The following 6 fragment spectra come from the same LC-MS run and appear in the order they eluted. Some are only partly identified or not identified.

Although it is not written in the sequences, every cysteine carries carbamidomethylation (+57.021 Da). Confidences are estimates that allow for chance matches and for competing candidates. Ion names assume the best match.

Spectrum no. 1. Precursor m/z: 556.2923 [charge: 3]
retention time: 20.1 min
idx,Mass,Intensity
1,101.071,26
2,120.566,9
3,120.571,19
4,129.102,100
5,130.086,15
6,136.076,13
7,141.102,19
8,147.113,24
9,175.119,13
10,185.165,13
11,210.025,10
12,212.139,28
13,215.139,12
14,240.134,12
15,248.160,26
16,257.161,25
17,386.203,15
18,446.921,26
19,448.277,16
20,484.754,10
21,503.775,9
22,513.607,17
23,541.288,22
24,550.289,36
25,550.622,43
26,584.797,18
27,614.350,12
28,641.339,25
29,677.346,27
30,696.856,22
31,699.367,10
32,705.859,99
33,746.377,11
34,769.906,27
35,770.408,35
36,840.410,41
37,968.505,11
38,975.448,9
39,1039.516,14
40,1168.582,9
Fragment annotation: y1-H2O+ at 129.10; parent-NH3+++ at 550.62; y7+ at 840.41; parent-H2O+++ at 550.29; y6+ at 677.35; y2+ at 248.16; y1+ at 147.11; y4+ at 448.28; y1-NH3+ at 130.09; immonium Y at 136.08
Putative IDs:
#1 TRDLDLIYNDLSTK	90%
Calculated mass: 1665.8574 Da
Intensity explained: 37%

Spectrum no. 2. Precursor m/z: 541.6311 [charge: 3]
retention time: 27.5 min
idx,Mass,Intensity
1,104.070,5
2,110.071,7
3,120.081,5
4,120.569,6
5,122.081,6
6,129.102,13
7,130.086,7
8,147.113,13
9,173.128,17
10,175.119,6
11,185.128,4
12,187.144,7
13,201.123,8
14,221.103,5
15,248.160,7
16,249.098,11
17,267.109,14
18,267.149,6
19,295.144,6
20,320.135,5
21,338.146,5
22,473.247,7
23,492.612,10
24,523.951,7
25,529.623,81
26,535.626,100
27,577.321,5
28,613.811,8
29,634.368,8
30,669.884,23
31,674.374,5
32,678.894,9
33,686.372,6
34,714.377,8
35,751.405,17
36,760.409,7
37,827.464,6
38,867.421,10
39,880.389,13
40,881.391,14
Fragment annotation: parent-H2O+++ at 535.63; a2+ at 173.13; y1+ at 147.11; y1-H2O+ at 129.10; b2+ at 201.12; y6+ at 714.38; y1-NH3+ at 130.09; immonium H at 110.07; y2-NH3+ at 267.15
Putative IDs:
#1 TVNSIPLPSETSLHK	40%
#2 IAVVTGASGGIGYEVTK picked at isotope +1	5%

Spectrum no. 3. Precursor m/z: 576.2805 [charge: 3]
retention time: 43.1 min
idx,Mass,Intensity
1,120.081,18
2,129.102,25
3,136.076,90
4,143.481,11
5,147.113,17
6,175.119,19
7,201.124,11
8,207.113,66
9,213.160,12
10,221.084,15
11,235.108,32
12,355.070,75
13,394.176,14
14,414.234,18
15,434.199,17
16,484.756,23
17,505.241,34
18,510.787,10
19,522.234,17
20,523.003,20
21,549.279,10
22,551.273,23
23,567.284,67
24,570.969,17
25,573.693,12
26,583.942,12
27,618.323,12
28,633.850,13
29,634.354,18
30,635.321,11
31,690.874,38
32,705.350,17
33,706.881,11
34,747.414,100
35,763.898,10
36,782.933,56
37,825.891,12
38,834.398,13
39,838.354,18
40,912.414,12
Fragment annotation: immonium Y at 136.08; y5+ at 505.24; b7+ at 838.35; y7+ at 705.35; y4+ at 434.20; y6+ at 618.32
Putative IDs:
#1 KNDTYTDLASIASGRD	90%
Calculated mass: 1725.8170 Da
Intensity explained: 18%

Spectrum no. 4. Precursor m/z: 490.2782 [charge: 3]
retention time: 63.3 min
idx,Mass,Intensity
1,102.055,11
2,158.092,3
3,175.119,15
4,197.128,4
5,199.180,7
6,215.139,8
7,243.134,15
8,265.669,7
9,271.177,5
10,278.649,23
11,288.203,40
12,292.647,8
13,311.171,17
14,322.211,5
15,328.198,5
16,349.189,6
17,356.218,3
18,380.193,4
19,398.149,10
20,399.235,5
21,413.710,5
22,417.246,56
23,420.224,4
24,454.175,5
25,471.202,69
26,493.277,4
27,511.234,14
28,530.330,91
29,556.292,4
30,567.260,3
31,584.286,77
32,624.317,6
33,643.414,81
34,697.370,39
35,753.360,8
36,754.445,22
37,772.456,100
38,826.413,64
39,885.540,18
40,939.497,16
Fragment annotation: y4+ at 530.33; y5+ at 643.41; y3+ at 417.25; y1+ at 175.12; immonium E at 102.06; y4++ at 265.67; y5++ at 322.21; y3-H2O+ at 399.24; y1-NH3+ at 158.09; internal LIE at 356.22
Putative IDs:
#1 MFHGAKGPLLIER	35%
#2 WYYRRLLEIR picked at isotope +1	10%

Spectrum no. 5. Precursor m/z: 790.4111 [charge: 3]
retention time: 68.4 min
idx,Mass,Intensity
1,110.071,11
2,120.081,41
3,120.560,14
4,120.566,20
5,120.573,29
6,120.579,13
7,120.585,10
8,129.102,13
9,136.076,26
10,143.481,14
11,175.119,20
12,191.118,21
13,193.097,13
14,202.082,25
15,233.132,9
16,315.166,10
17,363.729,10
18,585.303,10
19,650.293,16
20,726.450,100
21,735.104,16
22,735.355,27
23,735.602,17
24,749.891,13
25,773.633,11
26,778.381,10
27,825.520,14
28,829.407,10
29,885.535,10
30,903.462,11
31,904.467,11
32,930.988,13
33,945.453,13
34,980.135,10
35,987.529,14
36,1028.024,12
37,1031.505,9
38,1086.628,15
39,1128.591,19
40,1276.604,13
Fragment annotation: y6+ at 726.45; immonium F at 120.08; immonium Y at 136.08; y1+ at 175.12; y9+ at 1086.63; y7+ at 825.52; a2+ at 193.10; b7+ at 778.38; y6++ at 363.73
Putative IDs:
#1 GYAPEFLQDYVNFVPDLIIR	90%
Calculated mass: 2368.2103 Da
Intensity explained: 36%
Looks chimeric with: HAPTDQPGVDAYKQM(ox)LISMLM(ox)NVFYQK (4+, m/z 790.13): y4+ at 585.30; b6+ at 650.29; y7+ at 945.45; y10+ at 1276.60

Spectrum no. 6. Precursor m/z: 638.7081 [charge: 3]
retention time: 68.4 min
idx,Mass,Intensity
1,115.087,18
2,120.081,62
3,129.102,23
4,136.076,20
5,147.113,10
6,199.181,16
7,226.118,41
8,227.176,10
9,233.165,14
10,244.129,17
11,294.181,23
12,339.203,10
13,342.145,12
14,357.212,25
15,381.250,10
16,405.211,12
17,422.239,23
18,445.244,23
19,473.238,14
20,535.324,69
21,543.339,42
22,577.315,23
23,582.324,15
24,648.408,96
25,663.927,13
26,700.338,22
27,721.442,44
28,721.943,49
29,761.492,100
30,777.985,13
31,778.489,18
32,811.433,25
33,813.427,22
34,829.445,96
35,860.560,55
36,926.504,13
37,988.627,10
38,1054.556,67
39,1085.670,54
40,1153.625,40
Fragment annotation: y6+ at 761.49; b7+ at 829.45; y5+ at 648.41; y4+ at 535.32; b9+ at 1054.56; immonium F at 120.08; y7+ at 860.56; y9+ at 1085.67; y12++ 13C at 721.94; y12++ at 721.44; y9++ at 543.34; internal PQ at 226.12; b10+ at 1153.63; internal IDK at 357.21; b7-H2O+ at 811.43; y1-H2O+ at 129.10; a4+ at 445.24; b10++ at 577.32; y3+ at 422.24; y2+ at 294.18; y13++ 13C at 778.49; internal DK at 244.13; internal LL-CO at 199.18; b4+ at 473.24; b8+ at 926.50; y13++ at 777.99; y11++ at 663.93; y3-NH3+ at 405.21; b3-H2O+ at 342.15; y8+ at 988.63; y1+ at 147.11; internal LPQ at 339.20; y6++ at 381.25; internal LL at 227.18
Putative IDs:
#1 (pyro)-QTFIDKLPQVLLIQFK	99%
Calculated mass: 1913.1026 Da
Intensity explained: 91%

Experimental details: The digesting enzyme was trypsin. The mass spectrometer was Orbitrap Ascend.